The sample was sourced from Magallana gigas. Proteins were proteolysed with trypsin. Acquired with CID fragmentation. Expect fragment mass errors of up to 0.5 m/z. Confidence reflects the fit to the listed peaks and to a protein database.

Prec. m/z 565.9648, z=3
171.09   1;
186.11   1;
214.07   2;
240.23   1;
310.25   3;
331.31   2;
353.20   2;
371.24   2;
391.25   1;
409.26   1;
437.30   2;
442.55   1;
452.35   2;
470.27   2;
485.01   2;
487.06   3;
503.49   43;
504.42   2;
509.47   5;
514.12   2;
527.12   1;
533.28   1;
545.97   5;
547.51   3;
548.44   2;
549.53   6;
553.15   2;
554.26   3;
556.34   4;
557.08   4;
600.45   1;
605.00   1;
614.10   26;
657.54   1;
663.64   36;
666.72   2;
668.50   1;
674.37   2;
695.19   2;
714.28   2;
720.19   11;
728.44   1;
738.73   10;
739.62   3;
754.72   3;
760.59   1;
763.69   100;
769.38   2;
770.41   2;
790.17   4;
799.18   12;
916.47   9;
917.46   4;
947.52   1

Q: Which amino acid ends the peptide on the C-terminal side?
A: Arginine, i.e. R.

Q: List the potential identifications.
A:
1. VASLVEEVQSAHDRR, confident

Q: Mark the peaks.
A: 485.01: y8++ | 549.53: y9++ +E | 614.10: y10++ +E | 663.64: y11++ +V | 720.19: y12++ +L | 763.69: y13++ +S | 509.47: y13+++ | 799.18: y14++ +A | 503.49: y13-H2O+++

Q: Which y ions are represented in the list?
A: y8, y9, y10, y11, y12, y13 and y14.

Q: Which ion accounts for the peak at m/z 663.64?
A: The peak at m/z 663.64 is y11++: the last 11 residues (VEEVQSAHDRR), charge 2+.

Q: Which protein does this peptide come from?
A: Dolichyl-diphosphooligosaccharide--protein glycosyltransferase subunit 1 (CGI_10023347, K1QWZ6), residues 469 to 483; it is shared, with other genes numbering 3.